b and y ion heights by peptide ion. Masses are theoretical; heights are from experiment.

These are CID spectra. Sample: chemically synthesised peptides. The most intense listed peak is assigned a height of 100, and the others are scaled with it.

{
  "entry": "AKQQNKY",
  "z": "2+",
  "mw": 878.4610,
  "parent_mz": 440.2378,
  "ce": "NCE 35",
  "mz_values": [182.081,200.139,228.632,276.642,285.653,310.176,328.198,340.672,349.701,404.719,424.219,456.257,552.278,570.299,680.336,698.394],
  "intensity_values": [62.01,62.99,1.00,1.00,6.00,31.01,29.00,58.01,56.98,50.98,32.01,9.00,28.00,23.00,100.00,73.00],
  "label": ["y1","b2","b4++","y4++","b5++","y2","b3","y5++","b6++","y6++","y3","b4","y4","b5","y5","b6"]
}

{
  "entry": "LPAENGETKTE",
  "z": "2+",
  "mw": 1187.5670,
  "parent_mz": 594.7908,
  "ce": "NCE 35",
  "mz_values": [211.144,249.108,282.181,377.203,411.224,478.251,489.722,521.264,525.267,538.249,582.288,664.315,711.331,778.358,812.378,907.400,940.473,978.437,1041.521,1075.490],
  "intensity_values": [4.00,16.00,3.00,6.00,18.99,22.00,6.00,16.00,11.00,100.00,18.01,14.00,22.00,30.00,10.00,10.00,56.01,27.00,6.00,7.00],
  "label": ["b2","y2","b3","y3","b4","y4","y9++","b10++","b5","y10++","b6","y6","b7","y7","b8","y8","b9","y9","b10","y10"]
}

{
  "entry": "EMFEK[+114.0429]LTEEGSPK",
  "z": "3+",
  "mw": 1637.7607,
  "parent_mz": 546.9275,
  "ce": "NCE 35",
  "mz_values": [244.166,259.134,261.090,323.656,331.198,374.180,388.219,390.173,408.159,430.722,446.715,497.239,517.262,537.201,551.791,561.760,616.312,626.282,646.304,654.792,689.846,698.308,746.835,747.352,755.366,779.339,860.436,892.423],
  "intensity_values": [15.00,3.00,6.00,5.00,15.00,49.00,39.99,12.00,2.00,23.00,5.00,9.00,54.98,33.01,3.00,8.00,15.00,5.00,100.00,2.00,48.00,5.00,4.00,77.00,2.00,1.00,5.00,6.00],
  "label": ["y2","y5++","b2","y6++","y3","y7++","y4","b5++","b3","y8++","b6++","b7++","y5","b4","y9++","b8++","y10++","b9++","y6","b10++","y11++","b11++","b12++","y7","y12++","b5","y8","b6"]
}

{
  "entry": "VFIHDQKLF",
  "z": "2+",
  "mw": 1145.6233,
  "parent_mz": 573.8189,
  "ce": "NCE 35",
  "mz_values": [166.086,247.144,279.170,360.228,370.690,394.208,407.265,434.737,450.751,491.279,497.287,524.285,535.324,612.314,650.351,740.373,787.410,868.468,900.494,981.552],
  "intensity_values": [2.00,18.99,11.00,3.00,3.00,12.00,4.00,18.99,37.99,100.00,11.00,13.00,14.00,22.00,14.00,10.00,30.00,30.00,12.00,4.00],
  "label": ["y1","b2","y2","b3","b6++","y6++","y3","b7++","y7++","b8++","b4","y8++","y4","b5","y5","b6","y6","b7","y7","b8"]
}

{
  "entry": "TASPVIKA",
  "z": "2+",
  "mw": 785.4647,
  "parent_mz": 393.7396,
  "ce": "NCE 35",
  "mz_values": [173.092,215.655,218.150,260.124,264.181,307.697,331.234,343.216,349.216,357.177,430.302,456.245,527.355,569.329,614.387,685.424,697.424],
  "intensity_values": [40.99,1.00,8.00,16.00,3.00,27.00,3.00,3.00,6.00,15.00,2.00,2.00,45.00,11.00,100.00,2.00,1.00],
  "label": ["b2","y4++","y2","b3","y5++","y6++","y3","y7++","b7++","b4","y4","b5","y5","b6","y6","y7","b7"]
}